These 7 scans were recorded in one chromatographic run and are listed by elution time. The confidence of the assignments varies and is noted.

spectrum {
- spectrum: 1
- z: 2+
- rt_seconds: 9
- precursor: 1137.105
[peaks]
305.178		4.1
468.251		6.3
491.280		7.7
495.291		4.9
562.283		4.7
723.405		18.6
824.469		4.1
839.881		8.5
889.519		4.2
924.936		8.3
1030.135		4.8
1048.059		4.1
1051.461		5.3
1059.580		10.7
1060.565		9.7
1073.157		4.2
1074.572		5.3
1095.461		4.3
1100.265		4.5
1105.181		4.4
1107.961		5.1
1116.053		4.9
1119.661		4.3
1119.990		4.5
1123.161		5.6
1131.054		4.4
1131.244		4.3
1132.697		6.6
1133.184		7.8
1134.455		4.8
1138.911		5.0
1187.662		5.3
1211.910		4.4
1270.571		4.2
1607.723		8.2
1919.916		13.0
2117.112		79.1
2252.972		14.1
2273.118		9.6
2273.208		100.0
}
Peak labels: 305.178 is y3 +SAK; 491.280 is y5 +SV; 1074.572 is y11; 1187.662 is y12 +I; 2117.112 is y20; 495.291 is b5; 723.405 is b7 +EV
Peptide call: GVPQIEVTFDIDANGILSVSAK
Match probability: 0.90
Elemental formula: C101H165N25O34 | Matched intensity: 29% | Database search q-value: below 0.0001 | From protein: Chaperone protein DnaK (dnaK, A0A3M7LBM4)

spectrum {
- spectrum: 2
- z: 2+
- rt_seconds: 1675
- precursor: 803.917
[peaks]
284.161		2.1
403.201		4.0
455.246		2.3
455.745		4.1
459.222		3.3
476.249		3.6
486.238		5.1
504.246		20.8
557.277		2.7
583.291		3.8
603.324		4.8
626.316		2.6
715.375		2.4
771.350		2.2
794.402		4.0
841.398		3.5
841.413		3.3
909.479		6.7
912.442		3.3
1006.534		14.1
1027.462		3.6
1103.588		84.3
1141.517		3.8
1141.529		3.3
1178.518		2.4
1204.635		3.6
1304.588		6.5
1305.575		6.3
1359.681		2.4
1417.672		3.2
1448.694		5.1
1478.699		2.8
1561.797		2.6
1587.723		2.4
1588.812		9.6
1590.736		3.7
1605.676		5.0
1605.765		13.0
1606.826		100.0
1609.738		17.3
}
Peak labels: 715.375 is y7; 909.479 is y9 +PP; 455.246 is y9(2+); 1006.534 is y10 +P; 1103.588 is y11 +P; 1204.635 is y12 +T; 403.201 is b4; 504.246 is b5 +T; 486.238 is b5-H2O; 583.291 is b6-H2O; 476.249 is a5; 1606.826 is precursor; 459.222 is internal YTPP
Peptide call: APAYTPPPPPPSTGTR
Match probability: 0.90
Elemental formula: C73H111N19O22 | Matched intensity: 67% | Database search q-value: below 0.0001
Likely interfering peptide: TSIYNDATNTTNYK (2+), giving 626.316 is y5; 841.413 is y7; 912.442 is y8; 1141.517 is y10; 1417.672 is y12

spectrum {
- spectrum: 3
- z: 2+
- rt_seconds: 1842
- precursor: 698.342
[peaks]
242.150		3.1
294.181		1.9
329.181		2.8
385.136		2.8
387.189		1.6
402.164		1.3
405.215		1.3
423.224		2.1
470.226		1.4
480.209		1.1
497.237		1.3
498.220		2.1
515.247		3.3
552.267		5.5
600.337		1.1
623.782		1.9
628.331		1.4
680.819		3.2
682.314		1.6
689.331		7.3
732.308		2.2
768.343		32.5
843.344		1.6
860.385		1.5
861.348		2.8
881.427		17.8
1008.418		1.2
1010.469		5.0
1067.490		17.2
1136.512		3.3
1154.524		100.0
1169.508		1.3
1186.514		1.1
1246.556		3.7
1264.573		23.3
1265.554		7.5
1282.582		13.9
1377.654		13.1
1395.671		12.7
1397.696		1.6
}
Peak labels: 294.181 is y2 +FK; 423.224 is y3 +E; 552.267 is y4 +E; 768.343 is y6 +SE; 881.427 is y7 +I; 1010.469 is y8 +E; 1067.490 is y9 +G; 1154.524 is y10 +S; 1282.582 is y11 +Q; 242.150 is b2 +IQ; 329.181 is b3 +S; 515.247 is b5 +GE; 628.331 is b6 +I; 405.215 is y3-H2O; 1136.512 is y10-H2O; 1264.573 is y11-H2O; 1265.554 is y11-NH3; 497.237 is b5-H2O; 498.220 is b5-NH3; 600.337 is a6; 689.331 is precursor-H2O(2+); 1395.671 is precursor; 387.189 is internal SGEI; 402.164 is internal QSGE
Peptide call: IQSGEISEEEFK
Match probability: 0.99
Elemental formula: C60H94N14O24 | Matched intensity: 86% | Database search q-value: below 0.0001

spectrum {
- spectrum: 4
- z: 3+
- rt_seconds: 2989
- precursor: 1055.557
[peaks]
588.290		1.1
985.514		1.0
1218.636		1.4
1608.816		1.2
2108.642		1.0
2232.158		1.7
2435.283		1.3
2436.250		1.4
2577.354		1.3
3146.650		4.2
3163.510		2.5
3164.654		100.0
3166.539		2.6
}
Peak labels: 1608.816 is y15; 2435.283 is y22; 2577.354 is y24 +AA; 588.290 is b5; 1218.636 is b11; 985.514 is b19(2+); 2232.158 is b21 +YV; 3164.654 is precursor
Peptide call: EAHHIAAFLVEPIQGEAGVYVPDEGFLKK
Match probability: 0.60

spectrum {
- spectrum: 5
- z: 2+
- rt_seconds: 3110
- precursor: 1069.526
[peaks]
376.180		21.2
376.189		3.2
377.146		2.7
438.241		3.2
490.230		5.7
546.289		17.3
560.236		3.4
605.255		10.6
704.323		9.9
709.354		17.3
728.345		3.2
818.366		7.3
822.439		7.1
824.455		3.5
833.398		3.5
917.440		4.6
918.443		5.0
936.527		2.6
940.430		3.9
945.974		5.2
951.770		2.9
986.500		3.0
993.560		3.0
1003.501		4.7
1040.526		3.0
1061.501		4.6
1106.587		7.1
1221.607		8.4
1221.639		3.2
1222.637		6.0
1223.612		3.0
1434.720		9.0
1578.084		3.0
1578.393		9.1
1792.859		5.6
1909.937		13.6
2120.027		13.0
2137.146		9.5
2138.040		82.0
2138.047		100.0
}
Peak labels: 376.180 is y4; 546.289 is y6 +AV; 709.354 is y7 +Y; 822.439 is y8 +L; 1106.587 is y11 +NGI; 1221.607 is y12 +D; 1434.720 is y14 +NV; 1909.937 is y18; 376.189 is b3 +VEF; 490.230 is b4 +N; 605.255 is b5 +D; 704.323 is b6 +V; 818.366 is b7 +N; 917.440 is b8 +V; 2138.040 is precursor; 377.146 is internal FND; 918.443 is b8 isotope
Peptide call: VEFNDVNVDNGILYAVGGDK
Match probability: 0.99
Elemental formula: C94H144N24O33 | Matched intensity: 53% | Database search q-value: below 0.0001

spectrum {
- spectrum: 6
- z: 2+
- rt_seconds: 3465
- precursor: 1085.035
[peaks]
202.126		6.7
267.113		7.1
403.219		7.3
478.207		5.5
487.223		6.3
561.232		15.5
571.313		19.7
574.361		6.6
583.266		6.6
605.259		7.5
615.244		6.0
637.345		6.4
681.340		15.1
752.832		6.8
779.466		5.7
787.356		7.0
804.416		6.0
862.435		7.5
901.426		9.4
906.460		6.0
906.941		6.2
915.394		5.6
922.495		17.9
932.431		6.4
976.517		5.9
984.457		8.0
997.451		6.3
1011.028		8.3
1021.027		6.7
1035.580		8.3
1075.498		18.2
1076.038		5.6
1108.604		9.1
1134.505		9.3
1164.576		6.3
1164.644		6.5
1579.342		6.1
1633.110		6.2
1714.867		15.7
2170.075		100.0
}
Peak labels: 681.340 is y6; 922.495 is y8 +LQ; 1035.580 is y9 +L; 862.435 is y16(2+); 561.232 is b5; 932.431 is b9; 1134.505 is b11 +MA; 615.244 is b6-NH3; 915.394 is b9-NH3; 1076.038 is precursor-H2O(2+)
Peptide call: VAM[Oxidation]QDATAQMALLQFMQAGK
Match probability: 0.90
Elemental formula: C92H153N25O29S3 | Matched intensity: 23% | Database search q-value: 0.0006

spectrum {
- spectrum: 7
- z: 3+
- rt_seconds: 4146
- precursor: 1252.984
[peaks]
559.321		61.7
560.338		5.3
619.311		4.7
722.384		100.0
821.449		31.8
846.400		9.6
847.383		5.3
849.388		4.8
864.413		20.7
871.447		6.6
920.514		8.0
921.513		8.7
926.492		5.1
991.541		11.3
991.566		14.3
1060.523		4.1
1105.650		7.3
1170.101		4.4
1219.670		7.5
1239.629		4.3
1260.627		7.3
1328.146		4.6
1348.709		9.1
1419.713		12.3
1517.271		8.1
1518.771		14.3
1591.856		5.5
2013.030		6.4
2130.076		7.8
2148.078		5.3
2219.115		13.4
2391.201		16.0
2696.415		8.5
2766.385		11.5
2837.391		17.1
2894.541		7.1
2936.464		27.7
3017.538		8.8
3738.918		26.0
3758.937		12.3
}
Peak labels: 559.321 is y5; 722.384 is y6 +Y; 821.449 is y7 +V; 920.514 is y8 +V; 991.566 is y9 +A; 1219.670 is y11 +DI; 2013.030 is y19; 2696.415 is y25; 1348.709 is y25(2+); 619.311 is b5; 864.413 is b8 +SSA; 1060.523 is b10 +PV; 1260.627 is b12 +SI; 1239.629 is y23-H2O(2+); 1517.271 is y29-NH3(2+); 846.400 is b8-H2O; 847.383 is b8-NH3; 2148.078 is b20-H2O; 2219.115 is b21-H2O; 2391.201 is b23-H2O; 3017.538 is b29-NH3; 921.513 is y8 isotope
Peptide call: YVELNSSAPVSILQEIYGTTATAQDIAVVYPSSLR via the M+1 peak
Match probability: 0.90
Elemental formula: C168H267N41O56 | Matched intensity: 66%

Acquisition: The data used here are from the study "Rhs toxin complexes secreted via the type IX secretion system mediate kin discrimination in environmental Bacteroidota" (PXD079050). Organism: Chryseobacterium nematophagum. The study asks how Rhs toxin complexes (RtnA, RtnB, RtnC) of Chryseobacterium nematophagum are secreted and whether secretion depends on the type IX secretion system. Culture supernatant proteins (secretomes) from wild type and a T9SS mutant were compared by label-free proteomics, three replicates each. Sample conditions: material: culture supernatant (secreted proteins); genotype: wild type; time: overnight culture; extract: TCA precipitation. Proteins were digested with trypsin. Instrument = timsTOF HT.